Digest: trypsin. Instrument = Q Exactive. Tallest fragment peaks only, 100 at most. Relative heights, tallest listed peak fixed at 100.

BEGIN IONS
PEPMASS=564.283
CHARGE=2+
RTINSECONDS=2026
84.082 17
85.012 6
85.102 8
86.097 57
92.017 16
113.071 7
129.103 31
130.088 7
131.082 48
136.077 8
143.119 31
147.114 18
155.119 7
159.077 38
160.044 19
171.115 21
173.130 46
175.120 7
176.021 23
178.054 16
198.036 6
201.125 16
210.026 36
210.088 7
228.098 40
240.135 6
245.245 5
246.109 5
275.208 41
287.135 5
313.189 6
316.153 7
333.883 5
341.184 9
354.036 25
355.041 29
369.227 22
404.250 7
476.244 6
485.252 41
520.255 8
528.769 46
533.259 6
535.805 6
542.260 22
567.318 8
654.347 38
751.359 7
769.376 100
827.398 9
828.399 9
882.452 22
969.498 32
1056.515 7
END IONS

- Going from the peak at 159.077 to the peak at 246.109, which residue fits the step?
  Gap: 87.032 | Match: serine (S) | Residue mass: 87.032

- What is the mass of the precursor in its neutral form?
  Multiplying (m/z − 1.00728) by 2 gives a neutral mass of 1126.551 Da.

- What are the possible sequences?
  ASSIDSYEKK, probability 99%

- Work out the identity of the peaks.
  84.08 immonium K-NH3 | 86.10 immonium L/I | 129.10 y1-H2O | 130.09 y1-NH3 | 131.08 a2 | 136.08 immonium Y | 147.11 y1 | 159.08 b2 | 173.13 SI-CO internal | 201.13 SI internal | 228.10 b3-H2O | 246.11 b3 | 275.21 y2 | 316.15 SID internal | 341.18 b4-H2O | 404.25 y3 | 476.24 y8-H2O^2 | 485.25 y8^2 | 520.26 y9-NH3^2 | 528.77 y9^2 | 567.32 y4 | 654.35 y5 | 751.36 y6-H2O | 769.38 y6 | 882.45 y7 | 969.50 y8 | 1056.52 y9

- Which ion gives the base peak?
  You are looking at y6 at m/z 769.376, which corresponds to the last 6 residues (DSYEKK), charge 1+.

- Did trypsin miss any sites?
  Missed cleavage count: 1; located after K9.

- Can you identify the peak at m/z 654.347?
  m/z 654.347 corresponds to y5, i.e. the last 5 residues (SYEKK), charge 1+.

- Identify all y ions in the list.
  y1, y2, y3, y4, y5, y6, y7, y8 and y9.